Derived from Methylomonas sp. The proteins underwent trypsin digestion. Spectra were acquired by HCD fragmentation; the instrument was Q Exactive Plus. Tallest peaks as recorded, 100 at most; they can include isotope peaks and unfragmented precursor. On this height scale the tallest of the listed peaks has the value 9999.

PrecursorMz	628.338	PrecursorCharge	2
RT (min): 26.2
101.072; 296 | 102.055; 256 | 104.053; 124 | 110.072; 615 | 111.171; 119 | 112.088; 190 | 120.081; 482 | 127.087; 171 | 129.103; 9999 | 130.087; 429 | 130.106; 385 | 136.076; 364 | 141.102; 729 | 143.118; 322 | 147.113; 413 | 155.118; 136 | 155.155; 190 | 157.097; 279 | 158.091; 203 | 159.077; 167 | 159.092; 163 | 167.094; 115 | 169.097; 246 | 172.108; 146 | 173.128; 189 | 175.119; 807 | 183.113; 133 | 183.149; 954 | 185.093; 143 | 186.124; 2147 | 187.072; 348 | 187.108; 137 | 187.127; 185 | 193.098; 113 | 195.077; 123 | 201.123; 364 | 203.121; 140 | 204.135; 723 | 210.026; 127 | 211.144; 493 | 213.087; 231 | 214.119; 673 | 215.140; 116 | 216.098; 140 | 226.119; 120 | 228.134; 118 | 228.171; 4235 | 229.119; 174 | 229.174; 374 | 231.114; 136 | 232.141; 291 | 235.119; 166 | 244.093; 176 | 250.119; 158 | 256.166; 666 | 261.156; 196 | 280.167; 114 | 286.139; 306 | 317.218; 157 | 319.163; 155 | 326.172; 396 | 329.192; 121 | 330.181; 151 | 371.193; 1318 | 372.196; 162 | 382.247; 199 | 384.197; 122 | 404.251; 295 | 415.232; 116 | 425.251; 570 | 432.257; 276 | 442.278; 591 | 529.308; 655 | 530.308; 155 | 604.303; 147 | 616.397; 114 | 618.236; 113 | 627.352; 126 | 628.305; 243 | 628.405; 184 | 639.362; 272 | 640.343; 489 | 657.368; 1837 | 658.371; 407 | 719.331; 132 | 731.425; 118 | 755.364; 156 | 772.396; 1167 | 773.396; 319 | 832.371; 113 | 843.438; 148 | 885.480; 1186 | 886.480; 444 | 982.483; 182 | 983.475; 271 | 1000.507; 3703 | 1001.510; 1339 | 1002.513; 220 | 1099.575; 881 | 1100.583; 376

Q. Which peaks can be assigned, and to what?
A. 129.103 a1; 228.171 a2; 1000.507 y9; 657.368 y6; 1001.510 y9 M+1; 371.193 b3; 885.480 y8; 772.396 y7; 183.149 internal PI-CO; 1099.575 y10; 175.119 y1; 256.166 b2; 529.308 y5; 442.278 y4; 425.251 y4-NH3; 211.144 internal PI; 640.343 y6-NH3; 886.480 y8 M+1; 658.371 y6 M+1; 130.106 a1 M+1; 1100.583 y10 M+1; 229.174 a2 M+1; 201.123 internal DI-CO; 773.396 y7 M+1; 101.072 immonium Q; 232.141 y2; 157.097 b1; 639.362 y6-H2O; 983.475 y9-NH3; 1002.513 y9 M+2; 158.091 y1-NH3; 112.088 immonium R-NH3; 244.093 internal DQ; 229.119 internal DI; 372.196 b3 M+1; 755.364 y7-NH3; 530.308 y5 M+1; 185.093 internal SP; 216.098 internal QS

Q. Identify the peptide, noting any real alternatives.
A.
- (cam)-VVDIDQSPIGR | fairly confident

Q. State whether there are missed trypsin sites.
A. Missed cleavages: none.

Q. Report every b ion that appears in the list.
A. b1, b2 and b3.